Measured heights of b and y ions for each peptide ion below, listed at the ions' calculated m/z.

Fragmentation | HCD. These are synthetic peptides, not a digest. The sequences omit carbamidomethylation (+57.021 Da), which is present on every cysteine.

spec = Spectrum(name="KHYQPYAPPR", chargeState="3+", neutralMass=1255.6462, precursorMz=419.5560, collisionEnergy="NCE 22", msms=[
    (175.119, 55, "y1+"),
    (185.116, 160, "y3++"),
    (215.116, 12, "b3++"),
    (220.634, 52, "y4++"),
    (266.161, 48, "b2+"),
    (272.172, 71, "y2+"),
    (279.145, 94, "b4++"),
    (327.672, 179, "b5++"),
    (350.692, 571, "y6++"),
    (369.224, 971, "y3+"),
    (409.203, 441, "b6++"),
    (414.722, 10, "y7++"),
    (429.224, 37, "b3+"),
    (440.262, 1000, "y4+"),
    (444.722, 368, "b7++"),
    (493.248, 11, "b8++"),
    (496.253, 6, "y8++"),
    (557.283, 203, "b4+"),
    (564.783, 32, "y9++"),
    (603.325, 232, "y5+"),
    (654.336, 14, "b5+"),
    (700.378, 247, "y6+"),
    (817.399, 43, "b6+"),
    (888.436, 42, "b7+")
])

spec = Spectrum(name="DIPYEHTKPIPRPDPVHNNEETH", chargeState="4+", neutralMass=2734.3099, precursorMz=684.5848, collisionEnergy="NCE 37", msms=[
    (156.077, 1000, "y1+"),
    (229.118, 72, "b2+"),
    (257.124, 212, "y2+"),
    (326.171, 19, "b3+"),
    (386.167, 39, "y3+"),
    (440.681, 125, "y7++"),
    (515.210, 31, "y4+"),
    (538.741, 52, "y9++"),
    (586.305, 28, "b15+++"),
    (619.328, 13, "b16+++"),
    (627.318, 31, "y16+++"),
    (629.253, 83, "y5+"),
    (665.015, 25, "b17+++"),
    (706.687, 28, "y18+++"),
    (743.295, 116, "y6+"),
    (749.702, 24, "y19+++"),
    (771.358, 59, "y13++"),
    (804.056, 24, "y20+++"),
    (830.428, 38, "b14++"),
    (836.407, 68, "y21+++"),
    (876.427, 177, "y15++"),
    (880.354, 70, "y7+"),
    (940.474, 37, "y16++"),
    (990.998, 42, "y17++"),
    (1076.476, 117, "y9+")
])

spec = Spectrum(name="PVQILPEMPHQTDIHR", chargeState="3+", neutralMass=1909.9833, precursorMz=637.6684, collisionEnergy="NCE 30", msms=[
    (175.119, 78, "y1+"),
    (197.128, 233, "b2+"),
    (312.178, 35, "y2+"),
    (325.187, 393, "b3+"),
    (425.262, 107, "y3+"),
    (438.271, 186, "b4+"),
    (453.731, 96, "y7++"),
    (502.257, 190, "y8++"),
    (540.289, 32, "y4+"),
    (551.355, 78, "b5+"),
    (567.777, 118, "y9++"),
    (632.299, 76, "y10++"),
    (641.337, 89, "y5+"),
    (680.825, 1000, "y11++"),
    (737.367, 403, "y12++"),
    (769.395, 102, "y6+"),
    (793.909, 136, "y13++"),
    (857.938, 139, "y14++"),
    (906.454, 51, "y7+"),
    (1003.507, 336, "y8+"),
    (1134.547, 37, "y9+"),
    (1263.590, 12, "y10+"),
    (1360.643, 165, "y11+"),
    (1473.727, 14, "y12+")
])

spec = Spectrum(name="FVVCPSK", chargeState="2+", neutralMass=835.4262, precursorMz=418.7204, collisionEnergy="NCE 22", msms=[
    (147.113, 5, "y1+"),
    (234.145, 4, "y2+"),
    (247.144, 310, "b2+"),
    (295.652, 43, "y5++"),
    (331.198, 170, "y3+"),
    (345.186, 17, "y6++"),
    (346.213, 19, "b3+"),
    (491.228, 128, "y4+"),
    (590.297, 1000, "y5+"),
    (689.365, 143, "y6+")
])

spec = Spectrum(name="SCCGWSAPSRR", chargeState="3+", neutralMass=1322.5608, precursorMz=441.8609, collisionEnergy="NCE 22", msms=[
    (175.119, 5, "y1+"),
    (248.070, 140, "b2+"),
    (258.156, 11, "y4++"),
    (293.675, 6, "y5++"),
    (337.191, 39, "y6++"),
    (408.101, 16, "b3+"),
    (430.230, 33, "y7++"),
    (458.741, 250, "y8++"),
    (465.122, 3, "b4+"),
    (515.305, 4, "y4+"),
    (538.756, 1000, "y9++"),
    (618.772, 62, "y10++"),
    (651.201, 3, "b5+")
])

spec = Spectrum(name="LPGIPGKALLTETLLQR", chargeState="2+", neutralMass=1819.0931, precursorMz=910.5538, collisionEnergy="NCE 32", msms=[
    (175.119, 125, "y1+"),
    (211.144, 121, "b2+"),
    (268.166, 832, "b3+"),
    (303.178, 33, "y2+"),
    (381.250, 248, "b4+"),
    (416.262, 27, "y3+"),
    (529.346, 23, "y4+"),
    (630.393, 81, "y5+"),
    (643.396, 38, "y11++"),
    (663.419, 32, "b7+"),
    (671.906, 21, "y12++"),
    (720.433, 571, "y13++"),
    (734.456, 24, "b8+"),
    (759.436, 69, "y6+"),
    (776.975, 42, "y14++"),
    (805.485, 22, "y15++"),
    (854.012, 145, "y16++"),
    (860.484, 206, "y7+"),
    (960.624, 14, "b10+"),
    (973.568, 218, "y8+"),
    (1086.652, 174, "y9+"),
    (1157.689, 242, "y10+"),
    (1285.784, 23, "y11+"),
    (1342.805, 70, "y12+"),
    (1439.858, 1000, "y13+"),
    (1552.942, 12, "y14+"),
    (1609.964, 53, "y15+")
])

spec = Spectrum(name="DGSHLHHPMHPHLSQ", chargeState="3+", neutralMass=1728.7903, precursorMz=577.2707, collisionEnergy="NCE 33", msms=[
    (147.076, 1000, "y1+"),
    (173.056, 66, "b2+"),
    (234.108, 578, "y2+"),
    (260.088, 29, "b3+"),
    (324.148, 10, "b6++"),
    (347.193, 55, "y3+"),
    (359.685, 32, "y6++"),
    (392.678, 158, "b7++"),
    (397.147, 160, "b4+"),
    (425.205, 15, "y7++"),
    (441.204, 59, "b8++"),
    (473.732, 227, "y8++"),
    (484.251, 92, "y4+"),
    (506.725, 34, "b9++"),
    (510.231, 228, "b5+"),
    (542.261, 82, "y9++"),
    (575.254, 189, "b10++"),
    (581.304, 274, "y5+"),
    (610.791, 49, "y10++"),
    (623.780, 33, "b11++"),
    (647.290, 313, "b6+"),
    (667.333, 54, "y11++"),
    (692.310, 215, "b12++"),
    (718.363, 72, "y6+"),
    (735.862, 58, "y12++"),
    (748.852, 65, "b13++"),
    (779.378, 171, "y13++"),
    (784.349, 324, "b7+"),
    (792.368, 28, "b14++"),
    (849.404, 28, "y7+"),
    (946.456, 123, "y8+"),
    (1012.442, 40, "b9+"),
    (1149.501, 52, "b10+")
])

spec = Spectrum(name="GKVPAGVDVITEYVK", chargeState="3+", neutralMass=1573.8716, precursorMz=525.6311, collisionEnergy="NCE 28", msms=[
    (147.113, 77, "y1+"),
    (186.124, 137, "b2+"),
    (246.181, 53, "y2+"),
    (255.655, 7, "b6++"),
    (285.192, 80, "b3+"),
    (305.190, 44, "b7++"),
    (320.171, 33, "y5++"),
    (362.703, 100, "b8++"),
    (376.713, 94, "y6++"),
    (382.245, 12, "b4+"),
    (409.245, 95, "y3+"),
    (412.237, 94, "b9++"),
    (453.282, 50, "b5+"),
    (468.779, 23, "b10++"),
    (483.761, 7, "y8++"),
    (510.303, 293, "b6+"),
    (519.303, 32, "b11++"),
    (538.287, 148, "y4+"),
    (583.824, 8, "b12++"),
    (609.372, 187, "b7+"),
    (639.335, 1000, "y5+"),
    (645.851, 56, "y12++"),
    (665.356, 7, "b13++"),
    (695.385, 61, "y13++"),
    (724.399, 573, "b8+"),
    (752.419, 812, "y6+"),
    (823.467, 320, "b9+"),
    (851.487, 140, "y7+"),
    (936.551, 28, "b10+"),
    (966.514, 277, "y8+"),
    (1122.604, 9, "y10+")
])